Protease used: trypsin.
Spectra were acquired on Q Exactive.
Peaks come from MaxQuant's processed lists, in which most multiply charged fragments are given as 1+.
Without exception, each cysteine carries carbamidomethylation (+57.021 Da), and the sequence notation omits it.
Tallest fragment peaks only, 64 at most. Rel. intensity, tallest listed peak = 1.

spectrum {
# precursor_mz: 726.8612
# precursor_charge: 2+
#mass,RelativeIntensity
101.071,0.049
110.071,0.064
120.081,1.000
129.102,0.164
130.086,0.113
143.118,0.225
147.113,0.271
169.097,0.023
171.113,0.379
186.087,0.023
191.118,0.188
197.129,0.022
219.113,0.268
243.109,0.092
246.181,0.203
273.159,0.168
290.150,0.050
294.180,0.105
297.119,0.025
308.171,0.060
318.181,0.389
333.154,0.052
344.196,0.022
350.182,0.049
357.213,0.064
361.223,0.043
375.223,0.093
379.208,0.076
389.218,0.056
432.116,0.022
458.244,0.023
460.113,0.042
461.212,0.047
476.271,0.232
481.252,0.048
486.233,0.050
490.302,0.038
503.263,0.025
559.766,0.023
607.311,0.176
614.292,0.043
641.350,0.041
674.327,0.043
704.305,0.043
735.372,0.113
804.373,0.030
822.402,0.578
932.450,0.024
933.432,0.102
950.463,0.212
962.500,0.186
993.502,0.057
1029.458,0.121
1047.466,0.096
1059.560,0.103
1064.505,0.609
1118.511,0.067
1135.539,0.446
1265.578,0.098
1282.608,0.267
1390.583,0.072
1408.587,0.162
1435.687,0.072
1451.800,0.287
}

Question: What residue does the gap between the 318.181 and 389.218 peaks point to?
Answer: The two peaks differ by 71.037; this matches alanine (A), residue mass 71.037.

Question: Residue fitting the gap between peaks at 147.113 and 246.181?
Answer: With a residue mass of 99.068, valine (V) matches the gap of 99.068.

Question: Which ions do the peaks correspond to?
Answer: 147.113 = y1 +K, 246.181 = y2 +V, 375.223 = y3 +E, 476.271 = y4 +T, 607.311 = y5 +M, 735.372 = y6 +Q, 822.402 = y7 +S, 950.463 = y8 +Q, 1064.505 = y9 +N, 1135.539 = y10 +A, 1282.608 = y11 +F, 171.113 = b2 +VA, 318.181 = b3 +F, 389.218 = b4 +A, 503.263 = b5 +N, 129.102 = y1-H2O, 130.086 = y1-NH3, 357.213 = y3-H2O, 932.450 = y8-H2O, 933.432 = y8-NH3, 1118.511 = y10-NH3, 559.766 = y10-NH3++, 1265.578 = y11-NH3, 486.233 = b5-NH3, 614.292 = b6-NH3, 143.118 = a2, 361.223 = a4, 186.087 = internal AN, 191.118 = internal AF-CO, 219.113 = internal AF, 243.109 = internal NQ, 290.150 = internal AFA, 333.154 = internal FAN, 461.212 = internal FANQ, 101.071 = Imm-Q, 120.081 = Imm-F

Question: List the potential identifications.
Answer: VAFANQSQMTEVK, 99%

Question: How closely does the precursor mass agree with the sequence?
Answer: m/z calculated: 726.8612. Resulting error: 0.0 ppm.